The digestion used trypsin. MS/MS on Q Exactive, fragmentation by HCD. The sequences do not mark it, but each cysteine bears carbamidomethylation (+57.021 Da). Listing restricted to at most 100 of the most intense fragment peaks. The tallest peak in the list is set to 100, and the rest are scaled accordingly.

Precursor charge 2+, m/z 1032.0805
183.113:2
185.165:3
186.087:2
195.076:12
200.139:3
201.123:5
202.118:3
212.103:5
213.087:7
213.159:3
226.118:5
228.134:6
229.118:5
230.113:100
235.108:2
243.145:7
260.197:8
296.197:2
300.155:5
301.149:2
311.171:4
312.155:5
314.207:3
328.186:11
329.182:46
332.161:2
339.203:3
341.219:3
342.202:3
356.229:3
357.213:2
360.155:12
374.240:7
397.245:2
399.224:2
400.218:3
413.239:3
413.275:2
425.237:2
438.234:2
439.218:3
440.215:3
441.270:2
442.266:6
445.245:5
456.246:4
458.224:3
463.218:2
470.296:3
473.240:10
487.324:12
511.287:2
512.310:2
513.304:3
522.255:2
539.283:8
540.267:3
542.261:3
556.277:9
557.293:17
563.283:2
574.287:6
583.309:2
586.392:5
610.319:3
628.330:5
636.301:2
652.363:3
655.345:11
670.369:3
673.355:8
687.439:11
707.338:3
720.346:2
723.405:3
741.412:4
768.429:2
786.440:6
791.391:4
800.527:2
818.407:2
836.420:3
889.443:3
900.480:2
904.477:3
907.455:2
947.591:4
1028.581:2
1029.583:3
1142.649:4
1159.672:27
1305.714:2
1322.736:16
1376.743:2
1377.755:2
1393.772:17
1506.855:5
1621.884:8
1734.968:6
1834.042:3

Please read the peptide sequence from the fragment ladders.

The 2+ precursor ion, m/z 1032.0805, has neutral mass 2062.146 Da.

Series: y; read from: C-terminus; start: water plus a proton (19.018):
y2 260.197: +241.179 = maybe K + L/I; order not shown
y3 374.240: +114.043 = N
y4 487.324: +113.084 = L/I
y5 586.392: +99.068 = V
y6 687.439: +101.047 = T
y7 800.527: +113.088 = L/I
y8 947.591: +147.064 = F
y10 1159.672: +212.081 = maybe D + P; order not shown
y11 1322.736: +163.064 = Y
y12 1393.772: +71.036 = A
y13 1506.855: +113.083 = L/I
y14 1621.884: +115.029 = D
y15 1734.968: +113.084 = L/I
y16 1834.042: +99.074 = V
Whole peptide (MH+) minus the last y ion: 229.11 = maybe Q + T; order not shown

In the b series, reading runs from the N-terminus and begins at a proton (1.007):
b2 230.113: +229.106 = maybe Q + T; order not shown
b3 329.182: +99.069 = V
b4 442.266: +113.084 = L/I
b5 557.293: +115.027 = D
b7 741.412: +184.119 = maybe A + L/I; order not shown
b8 904.477: +163.065 = Y

These singly charged ions give only part of the sequence: [229.106 Da]VLDLAY[212.081 Da]FLTVLN[241.179 Da]. Each L may be isoleucine.

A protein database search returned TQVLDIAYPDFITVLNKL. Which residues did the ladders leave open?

Gap 229.106 -> TQ (229.106)
Gap 212.081 -> PD (212.080)
Gap 241.179 -> KL (241.179)
The whole peptide comes to 2062.135 Da, against 2062.146 measured.

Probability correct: 99%
Annotated peaks: 183.113 = int(TV-18); 185.165 = int(VL-28); 200.139 = int(QV-28); 201.123 = int(TV); 202.118 = a2; 212.103 = b2-18; 213.087 = b2-17; 213.159 = int(VL); 228.134 = int(QV); 229.118 = int(LD); 230.113 = b2; 235.108 = int(AY); 243.145 = int(NK); 260.197 = y2; 296.197 = int(ITV-18); 300.155 = int(DIA); 311.171 = b3-18; 312.155 = b3-17; 314.207 = int(ITV); 328.186 = int(VLD); 329.182 = b3; 332.161 = int(AYP); 341.219 = int(QVL); 342.202 = int(LDI); 356.229 = y3-18; 357.213 = y3-17; 360.155 = int(PDF); 374.240 = y3; 413.239 = int(LDIA); 425.237 = b4-17; 441.270 = int(VLDI); 442.266 = b4; 445.245 = int(IAYP); 456.246 = int(QVLD); 463.218 = int(DIAY); 470.296 = y4-17; 473.240 = int(PDFI); 487.324 = y4; 539.283 = b5-18; 540.267 = b5-17; 557.293 = b5; 574.287 = int(PDFIT); 586.392 = y5; 652.363 = b6-18; 673.355 = int(PDFITV); 687.439 = y6; 723.405 = b7-18; 741.412 = b7; 800.527 = y7; 904.477 = b8; 947.591 = y8; 1142.649 = y10-17; 1159.672 = y10; 1305.714 = y11-17; 1322.736 = y11; 1376.743 = y12-17; 1377.755 = y12-17+i; 1393.772 = y12; 1506.855 = y13; 1621.884 = y14; 1734.968 = y15; 1834.042 = y16